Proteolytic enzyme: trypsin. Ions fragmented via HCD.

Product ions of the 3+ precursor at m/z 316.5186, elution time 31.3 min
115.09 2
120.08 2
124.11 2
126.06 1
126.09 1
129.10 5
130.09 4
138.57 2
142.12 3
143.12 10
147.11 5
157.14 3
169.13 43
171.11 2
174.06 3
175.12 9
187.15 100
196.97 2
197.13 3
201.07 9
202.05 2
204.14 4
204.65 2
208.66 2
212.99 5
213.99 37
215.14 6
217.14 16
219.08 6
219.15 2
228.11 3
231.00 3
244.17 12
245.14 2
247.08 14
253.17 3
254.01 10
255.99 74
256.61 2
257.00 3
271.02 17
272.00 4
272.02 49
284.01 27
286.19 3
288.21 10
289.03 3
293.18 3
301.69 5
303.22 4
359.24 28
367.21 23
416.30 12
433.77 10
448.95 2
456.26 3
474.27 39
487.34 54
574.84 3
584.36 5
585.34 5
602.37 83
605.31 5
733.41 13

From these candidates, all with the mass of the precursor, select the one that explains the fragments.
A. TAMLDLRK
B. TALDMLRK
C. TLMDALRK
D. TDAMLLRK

Answer: C (TLMDALRK).

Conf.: 0.99
Fragment assignments: 129.10 -> y1-H2O | 130.09 -> y1-NH3 | 147.11 -> y1 | 187.15 -> a2 | 197.13 -> b2-H2O | 208.66 -> y3 2+ | 215.14 -> b2 | 217.14 -> internal-LM-CO | 219.08 -> internal-MD-CO | 244.17 -> y4 2+ | 245.14 -> internal-LM | 247.08 -> internal-MD | 286.19 -> y2-NH3 | 293.18 -> y5-NH3 2+ | 301.69 -> y5 2+ | 303.22 -> y2 | 367.21 -> y6 2+ | 416.30 -> y3 | 456.26 -> internal-DALR | 487.34 -> y4 | 584.36 -> y5-H2O | 585.34 -> y5-NH3 | 602.37 -> y5 | 733.41 -> y6